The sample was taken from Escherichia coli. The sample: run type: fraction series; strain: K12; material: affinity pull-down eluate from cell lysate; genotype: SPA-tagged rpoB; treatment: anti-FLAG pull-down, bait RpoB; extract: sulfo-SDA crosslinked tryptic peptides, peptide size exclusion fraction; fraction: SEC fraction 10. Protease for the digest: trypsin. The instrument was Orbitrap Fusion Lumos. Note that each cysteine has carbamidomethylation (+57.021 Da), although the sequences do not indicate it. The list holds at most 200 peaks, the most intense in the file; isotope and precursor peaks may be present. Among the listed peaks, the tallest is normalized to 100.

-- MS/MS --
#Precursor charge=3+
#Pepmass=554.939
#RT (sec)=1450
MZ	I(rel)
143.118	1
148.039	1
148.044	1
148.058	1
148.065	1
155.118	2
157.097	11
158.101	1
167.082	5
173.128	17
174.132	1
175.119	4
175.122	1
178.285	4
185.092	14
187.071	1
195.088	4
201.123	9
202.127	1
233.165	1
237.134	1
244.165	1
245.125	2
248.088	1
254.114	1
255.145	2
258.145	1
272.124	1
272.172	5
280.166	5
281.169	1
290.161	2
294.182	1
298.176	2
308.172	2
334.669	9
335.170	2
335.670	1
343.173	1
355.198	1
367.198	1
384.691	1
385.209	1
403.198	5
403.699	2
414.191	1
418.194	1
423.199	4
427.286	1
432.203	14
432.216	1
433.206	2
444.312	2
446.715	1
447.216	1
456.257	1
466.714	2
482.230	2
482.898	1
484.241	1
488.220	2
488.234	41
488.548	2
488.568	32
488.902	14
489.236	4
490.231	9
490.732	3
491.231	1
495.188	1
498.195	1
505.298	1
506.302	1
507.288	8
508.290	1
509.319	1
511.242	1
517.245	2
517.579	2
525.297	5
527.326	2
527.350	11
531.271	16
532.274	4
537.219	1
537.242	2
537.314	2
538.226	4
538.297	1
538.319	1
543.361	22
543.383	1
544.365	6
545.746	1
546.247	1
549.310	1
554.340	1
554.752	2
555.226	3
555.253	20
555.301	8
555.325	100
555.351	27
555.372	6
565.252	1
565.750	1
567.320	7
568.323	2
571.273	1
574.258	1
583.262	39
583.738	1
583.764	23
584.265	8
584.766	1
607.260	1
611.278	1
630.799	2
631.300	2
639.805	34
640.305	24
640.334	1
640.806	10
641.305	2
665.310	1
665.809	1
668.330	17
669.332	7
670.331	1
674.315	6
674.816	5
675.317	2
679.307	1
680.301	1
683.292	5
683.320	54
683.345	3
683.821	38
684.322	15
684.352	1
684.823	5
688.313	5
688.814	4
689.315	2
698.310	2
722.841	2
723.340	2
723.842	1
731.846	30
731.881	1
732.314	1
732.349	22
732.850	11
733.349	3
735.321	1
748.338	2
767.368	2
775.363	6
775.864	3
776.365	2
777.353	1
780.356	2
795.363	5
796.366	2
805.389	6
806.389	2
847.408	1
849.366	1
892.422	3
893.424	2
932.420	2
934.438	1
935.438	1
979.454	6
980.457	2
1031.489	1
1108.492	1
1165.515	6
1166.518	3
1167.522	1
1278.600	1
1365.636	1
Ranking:
#1 LSPSLGESSHHVCPR (prob. 99%)
Elemental formula: C69H111N23O23S
Bonds covered: 14 of 14
Protein's organism: Escherichia coli
Observed mass: 1661.795 Da
Order not fixed by the main ion series: none
Fragment annotation: int(SP-CO) at 157.097 | int(SP-CO) isotope at 158.101 | int(SP-H2O) at 167.082 | a2 at 173.128 | a2 isotope at 174.132 | y1 at 175.119 | int(SP) at 185.092 | int(GE) at 187.071 | b2 at 201.123 | b2 isotope at 202.127 | int(HV) at 237.134 | int(SPS-H2O) at 254.114 | y2-NH3 at 255.145 | int(SLG) at 258.145 | int(SPS) at 272.124 | y2 at 272.172 | b3-H2O at 280.166 | b3-H2O isotope at 281.169 | b3 at 298.176 | y5++ at 334.669 | y5++ isotope at 335.170 | y5++ 2nd isotope at 335.670 | int(PSLG) at 355.198 | b4-H2O at 367.198 | b4 at 385.209 | y6++ at 403.198 | y6++ isotope at 403.699 | y3-H2O at 414.191 | y3 at 432.203 | y3 isotope at 433.206 | y7++ at 446.715 | int(PSLGE) at 484.241 | y13+++ at 488.234 | y13+++ isotope at 488.568 | y13+++ 2nd isotope at 488.902 | y13+++ 3rd isotope at 489.236 | y8++ at 490.231 | y8++ isotope at 490.732 | y8++ 2nd isotope at 491.231 | y14+++ at 517.245 | y14+++ isotope at 517.579 | y4 at 531.271 | y4 isotope at 532.274 | y9-H2O++ at 545.746 | y9-H2O++ isotope at 546.247 | int(PSLGES) at 571.273 | y10-H2O++ at 574.258 | y10++ at 583.262 | y10++ isotope at 583.764 | y10++ 2nd isotope at 584.265 | y10++ 3rd isotope at 584.766 | y11-H2O++ at 630.799 | y11-H2O++ isotope at 631.300 | y11++ at 639.805 | y11++ isotope at 640.305 | y11++ 2nd isotope at 640.806 | y11++ 3rd isotope at 641.305 | y5 at 668.330 | y5 isotope at 669.332 | y5 2nd isotope at 670.331 | y12-H2O++ at 674.315 | y12-H2O++ isotope at 674.816 | y12-H2O++ 2nd isotope at 675.317 | y12++ at 683.320 | y12++ isotope at 683.821 | y12++ 2nd isotope at 684.322 | y12++ 3rd isotope at 684.823 | y13-H2O++ at 722.841 | y13-H2O++ isotope at 723.340 | y13-H2O++ 2nd isotope at 723.842 | y13++ at 731.846 | y13++ isotope at 732.349 | y13++ 2nd isotope at 732.850 | y13++ 3rd isotope at 733.349 | y14++ at 775.363 | y14++ isotope at 775.864 | y14++ 2nd isotope at 776.365 | y6 at 805.389 | y6 isotope at 806.389 | y7 at 892.422 | y7 isotope at 893.424 | y8 at 979.454 | y8 isotope at 980.457 | y9 at 1108.492 | y10 at 1165.515 | y10 isotope at 1166.518 | y10 2nd isotope at 1167.522 | y11 at 1278.600 | y12 at 1365.636